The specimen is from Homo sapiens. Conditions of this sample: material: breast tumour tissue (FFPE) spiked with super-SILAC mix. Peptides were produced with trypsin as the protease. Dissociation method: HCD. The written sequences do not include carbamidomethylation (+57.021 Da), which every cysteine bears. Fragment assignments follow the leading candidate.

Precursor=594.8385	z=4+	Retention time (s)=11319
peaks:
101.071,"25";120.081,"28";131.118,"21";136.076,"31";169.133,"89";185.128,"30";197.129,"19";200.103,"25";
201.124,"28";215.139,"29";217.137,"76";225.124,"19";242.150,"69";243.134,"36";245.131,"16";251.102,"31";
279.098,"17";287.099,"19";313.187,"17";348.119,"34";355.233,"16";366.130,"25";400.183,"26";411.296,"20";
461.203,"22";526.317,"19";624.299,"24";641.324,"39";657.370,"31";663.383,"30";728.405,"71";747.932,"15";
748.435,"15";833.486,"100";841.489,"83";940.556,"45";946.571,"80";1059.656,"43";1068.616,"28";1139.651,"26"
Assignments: immonium Q = 101.071, b2-NH3+ = 225.124, b2+ = 242.150, internal-N[+0.9840]GN = 287.099, internal-LAQ = 313.187, b3+ = 355.233, internal-LN[+0.9840]GN = 400.183, b6-NH3+ = 624.299, b6+ = 641.324, y5+ = 657.370, y6+ = 728.405, y13++ = 747.932, y13++ M+1 = 748.435, y7+ = 841.489, y8+ = 940.556, y9+ = 1068.616, y10+ = 1139.651
Assignment: LQLN[+0.9840]GNLQLELAQVLAQERPK
Probability correct: 0.75
Other contenders: LQLNGN[+0.9840]LQLELAQVLAQERPK, 0.25
Source protein: Fatty acid synthase (FASN, P49327)
Residues: 1188-1208
Neutral mass: 2375.325 Da